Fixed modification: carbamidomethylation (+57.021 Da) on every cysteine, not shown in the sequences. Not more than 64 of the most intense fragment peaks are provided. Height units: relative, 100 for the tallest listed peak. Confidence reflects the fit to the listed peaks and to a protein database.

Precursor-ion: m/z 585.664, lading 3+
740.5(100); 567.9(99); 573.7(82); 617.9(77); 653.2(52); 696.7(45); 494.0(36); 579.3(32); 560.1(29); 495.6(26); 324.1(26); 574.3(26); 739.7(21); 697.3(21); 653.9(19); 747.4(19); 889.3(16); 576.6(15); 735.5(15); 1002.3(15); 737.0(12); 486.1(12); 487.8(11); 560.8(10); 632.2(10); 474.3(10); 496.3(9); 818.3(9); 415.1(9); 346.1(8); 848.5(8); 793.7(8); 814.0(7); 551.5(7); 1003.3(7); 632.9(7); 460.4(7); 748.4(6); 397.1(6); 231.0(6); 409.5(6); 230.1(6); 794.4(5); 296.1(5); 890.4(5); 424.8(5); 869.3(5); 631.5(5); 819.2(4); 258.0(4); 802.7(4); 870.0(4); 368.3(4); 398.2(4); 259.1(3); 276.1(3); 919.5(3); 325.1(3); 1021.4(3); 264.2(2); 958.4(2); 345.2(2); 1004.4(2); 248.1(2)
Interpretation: QFSSADEAALK(+4.03)EPIIK(+4.03)
Reliability: almost certain, 99%
Next best: nothing close
Theoretical neutral mass: 1753.9702 Da
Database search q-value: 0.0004
From protein: Methylcrotonoyl-CoA carboxylase beta chain, mitochondrial (MCCC2, Q9HCC0)
Location: 496-511
Species: Homo sapiens
Residues the ladder does not order: K11-E12, P13-I14, I15-K16
Interpreted peaks: 740.5: y14^2; 567.9: b11-H2O^2; 617.9: y11^2; 653.2: y12^2; 696.7: y13^2; 494.0: y14^3; 747.4: b7-H2O; 889.3: b9-H2O; 735.5: y6; 560.8: y10^2; 474.3: y4; 496.3: y9^2; 818.3: b8-H2O; 346.1: b3-NH3; 848.5: y7; 814.0: y15^2; 460.4: y8^2; 890.4: b9-H2O+i; 819.2: b8-H2O+i; 276.1: b2; 919.5: y8; 264.2: y2; 345.2: b3-H2O; 248.1: a2

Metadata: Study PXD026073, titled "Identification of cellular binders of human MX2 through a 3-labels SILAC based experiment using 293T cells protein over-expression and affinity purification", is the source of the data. The specimen is from Homo sapiens. Sample conditions: strain: 293T; material: cell lysate; extract: streptavidin affinity purification. Protein cleavage by trypsin. Spectra were acquired on LTQ Orbitrap Velos. Expect fragment mass errors of up to 0.5 m/z.